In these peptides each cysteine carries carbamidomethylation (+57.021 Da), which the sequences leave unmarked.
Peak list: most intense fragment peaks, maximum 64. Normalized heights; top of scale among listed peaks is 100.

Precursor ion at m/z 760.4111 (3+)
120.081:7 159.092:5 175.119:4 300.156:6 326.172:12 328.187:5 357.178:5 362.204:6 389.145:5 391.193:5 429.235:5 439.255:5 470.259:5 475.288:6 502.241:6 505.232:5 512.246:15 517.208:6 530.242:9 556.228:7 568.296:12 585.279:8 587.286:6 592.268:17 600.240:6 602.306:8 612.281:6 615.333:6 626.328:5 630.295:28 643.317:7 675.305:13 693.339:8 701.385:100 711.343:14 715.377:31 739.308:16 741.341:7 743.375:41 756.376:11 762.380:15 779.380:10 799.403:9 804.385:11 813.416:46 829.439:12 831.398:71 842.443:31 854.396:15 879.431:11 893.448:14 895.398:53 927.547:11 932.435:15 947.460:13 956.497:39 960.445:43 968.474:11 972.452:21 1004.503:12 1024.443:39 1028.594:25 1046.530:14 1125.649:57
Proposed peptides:
1. IAETDLPLDWPTLLPELSQK	good, 90%
Modifications: none | Precursor error: +0.8 ppm | Protein: Importin-alpha re-exporter, putative (BN1205_056990, A0A125YW03) | Species: Toxoplasma gondii | Order not shown by the fragments: I1-D5, P7-W10, P15-E16, S18-K20
What each peak is:
159.092	imm W
326.172	DLP internal
362.204	y3
439.255	DLPL internal
475.288	y4
512.246	PLDW internal
530.242	b5
615.333	a6
643.317	b6
701.385	y6
927.547	y8
1028.594	y9
1125.649	y10
Probably mixed in: LCDGAIIVIDALEGVM[Oxidation]SNTDR/3 at m/z 760.04, with y1 175.119, b3 389.145, y3 391.193, y4 505.232, b5 517.208, y5 592.268, b7 743.375, b8 842.443

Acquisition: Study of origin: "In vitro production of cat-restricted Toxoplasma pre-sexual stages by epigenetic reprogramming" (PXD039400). Species listed for the study: Homo sapiens and Toxoplasma gondii RH. The study tests whether the transcription factors AP2XII-1 and AP2XI-2 repress merozoite genes in Toxoplasma tachyzoites. Human fibroblasts were infected with an RH strain in which both factors carry auxin-inducible degrons. The cells were treated with indole-3-acetic acid for 24, 32 or 48 h or mock-treated, and whole-proteome changes were measured in three biological replicates per condition. Sample conditions: strain: RH AP2XII-1 mAID / AP2XI-2 mAID; material: infected human foreskin fibroblast cells; genotype: AP2XII-1 and AP2XI-2 conditional double knockdown (auxin-inducible degron); treatment: indole-3-acetic acid (AP2 depletion); time: 48 h; medium: DMEM with 10% fetal bovine serum. The proteins had been digested by trypsin. Instrument for these spectra: Q Exactive HF.